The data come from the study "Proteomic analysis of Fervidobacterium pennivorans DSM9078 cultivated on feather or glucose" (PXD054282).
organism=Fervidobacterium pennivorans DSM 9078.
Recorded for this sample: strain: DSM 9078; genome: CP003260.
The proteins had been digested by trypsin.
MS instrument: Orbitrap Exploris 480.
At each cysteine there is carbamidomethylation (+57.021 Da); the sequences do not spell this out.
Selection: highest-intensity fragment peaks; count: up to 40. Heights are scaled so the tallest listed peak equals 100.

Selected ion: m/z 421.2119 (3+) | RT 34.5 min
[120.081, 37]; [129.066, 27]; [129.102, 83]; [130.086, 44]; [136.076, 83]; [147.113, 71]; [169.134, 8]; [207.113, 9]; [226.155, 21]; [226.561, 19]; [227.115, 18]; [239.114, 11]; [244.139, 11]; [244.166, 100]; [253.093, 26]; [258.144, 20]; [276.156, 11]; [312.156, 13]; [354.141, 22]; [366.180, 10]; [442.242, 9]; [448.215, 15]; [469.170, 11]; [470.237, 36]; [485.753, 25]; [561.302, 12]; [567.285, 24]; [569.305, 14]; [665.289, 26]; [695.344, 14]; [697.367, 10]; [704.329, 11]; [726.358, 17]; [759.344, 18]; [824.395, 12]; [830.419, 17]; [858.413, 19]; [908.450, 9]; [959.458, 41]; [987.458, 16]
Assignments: 147.11: y1, 276.16: y2, 485.75: y7(2+), 567.29: y8(2+), 129.07: b2, 129.10: y1-H2O, 130.09: y1-NH3, 258.14: y2-H2O, 120.08: Imm-F, 136.08: Imm-Y
Call: GAYYREFVEK
Reliability: strong, 90%
Modifications: none; Molecular formula: C59H84N14O17; Calculated mass: 1260.6139 Da; Precursor error: -0.0 ppm; Explained intensity: 42%; Cleavages seen: 4 of 9; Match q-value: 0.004; Source protein: Hydroxylamine reductase (hcp, H9UDV4); Protein's organism: Fervidobacterium pennivorans; Observed mass: 1260.614 Da